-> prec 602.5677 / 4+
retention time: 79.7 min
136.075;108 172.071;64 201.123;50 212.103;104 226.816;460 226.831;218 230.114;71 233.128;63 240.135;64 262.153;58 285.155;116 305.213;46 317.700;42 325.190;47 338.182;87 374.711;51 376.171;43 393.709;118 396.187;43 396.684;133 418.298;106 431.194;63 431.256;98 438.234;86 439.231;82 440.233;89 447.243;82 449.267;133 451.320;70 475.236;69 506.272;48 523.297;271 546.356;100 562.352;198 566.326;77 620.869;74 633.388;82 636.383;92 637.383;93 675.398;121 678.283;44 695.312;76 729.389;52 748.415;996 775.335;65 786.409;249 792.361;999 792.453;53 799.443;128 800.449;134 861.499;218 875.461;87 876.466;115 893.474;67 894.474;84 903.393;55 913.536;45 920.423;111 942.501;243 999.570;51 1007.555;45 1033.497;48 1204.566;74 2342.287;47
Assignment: (tmtpro)-GSLADILTQGNLQPNNEYR
Match confidence: 99%
PTMs: a TMTpro tag on the N-terminus
Molecular formula: C97[13C]7H168N28[15N]2O35
Matched intensity: 49%
Bonds covered: 11 of 18
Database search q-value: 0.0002
Protein match: Acetylornithine/succinyldiaminopimelate aminotransferase (argD, Q6MRF9)
Taxon: Bdellovibrio bacteriovorus
Measured neutral mass: 2406.242 Da
Explained peaks: 792.361 y6, 748.415 b5, 861.499 b6, 562.352 b3, 449.267 b2, 396.684 y6 2+, 285.155 internal-GNL, 920.423 y7, 136.075 imm(Y), 212.103 internal-PN, 431.256 b2-H2O, 338.182 y2, 633.388 b4, 695.312 y5, 1204.566 y10, 230.114 internal-TQ, 775.335 y6-NH3, 172.071 internal-GN, 903.393 y7-NH3, 201.123 internal-SL, 1033.497 y8, 305.213 tag ion, 678.283 y5-NH3
Probable second peptide in the scan: (tmtpro)-IQEMSIYIPPGPR, charge 3, m/z 602.34; its peaks: 523.297 y5, 546.356 b2, 636.383 y6, 675.398 b3, 799.443 y7, 893.474 b5

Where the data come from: Sample from Bdellovibrio bacteriovorus HD100. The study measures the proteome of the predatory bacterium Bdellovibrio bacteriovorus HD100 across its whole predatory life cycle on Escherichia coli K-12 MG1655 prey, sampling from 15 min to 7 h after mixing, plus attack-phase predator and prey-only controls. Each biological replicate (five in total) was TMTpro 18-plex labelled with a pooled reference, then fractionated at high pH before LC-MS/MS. Conditions of this sample: strain: HD100 and K-12 MG1655; material: cell pellet; genotype: wild type; medium: Ca/HEPES buffer. Enzyme: trypsin. The instrument was Orbitrap Fusion Lumos.